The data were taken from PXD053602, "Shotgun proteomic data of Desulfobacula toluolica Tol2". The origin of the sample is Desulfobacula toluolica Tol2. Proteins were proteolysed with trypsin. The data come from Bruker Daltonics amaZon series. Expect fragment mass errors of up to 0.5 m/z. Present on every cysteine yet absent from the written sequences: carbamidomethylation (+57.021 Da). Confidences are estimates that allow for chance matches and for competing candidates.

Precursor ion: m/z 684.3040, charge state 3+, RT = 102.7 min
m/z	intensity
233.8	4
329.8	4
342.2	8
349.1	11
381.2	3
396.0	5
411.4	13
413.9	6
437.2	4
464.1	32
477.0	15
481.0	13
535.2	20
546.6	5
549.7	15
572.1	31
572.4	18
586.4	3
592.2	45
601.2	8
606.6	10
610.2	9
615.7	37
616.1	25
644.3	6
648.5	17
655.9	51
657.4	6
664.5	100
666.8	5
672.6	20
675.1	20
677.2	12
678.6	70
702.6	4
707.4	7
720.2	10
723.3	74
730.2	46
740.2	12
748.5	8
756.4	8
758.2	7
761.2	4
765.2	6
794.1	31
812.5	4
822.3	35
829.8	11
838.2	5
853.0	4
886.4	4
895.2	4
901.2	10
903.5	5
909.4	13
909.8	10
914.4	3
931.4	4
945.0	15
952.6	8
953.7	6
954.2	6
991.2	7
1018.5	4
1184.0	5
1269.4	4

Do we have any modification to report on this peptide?
None to report.

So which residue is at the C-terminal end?
The residue is lysine (K).

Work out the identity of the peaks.
m/z 349.1: y(3)
m/z 464.1: y(4)
m/z 592.2: y(5)
m/z 723.3: y(6)
m/z 822.3: y(7)
m/z 477.0: y(8)^2
m/z 1269.4: y(11)
m/z 740.2: y(13)^2
m/z 342.2: b(3)
m/z 572.1: b(5)
m/z 549.7: b(10)^2
m/z 615.7: b(11)^2
m/z 664.5: b(12)^2
m/z 730.2: b(13)^2
m/z 794.1: b(14)^2
m/z 909.4: b(16)^2
m/z 655.9: b(12)-H2O^2
m/z 678.6: prec-H2O^3

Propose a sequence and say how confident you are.
HFGMVIPSDNMVMQDDSK (0.99)

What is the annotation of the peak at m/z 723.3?
m/z 723.3: y(6), the last 6 residues (MQDDSK), charge 1+.

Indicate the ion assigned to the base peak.
The peak at m/z 664.5 comes from b(12)^2, that is, the first 12 residues (HFGMVIPSDNMV), charge 2+.

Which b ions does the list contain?
b3, b5, b10, b11, b12, b13, b14 and b16.

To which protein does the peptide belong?
Conserved uncharacterized protein (TOL2_C14740, K0NLU4), residues 24 to 41.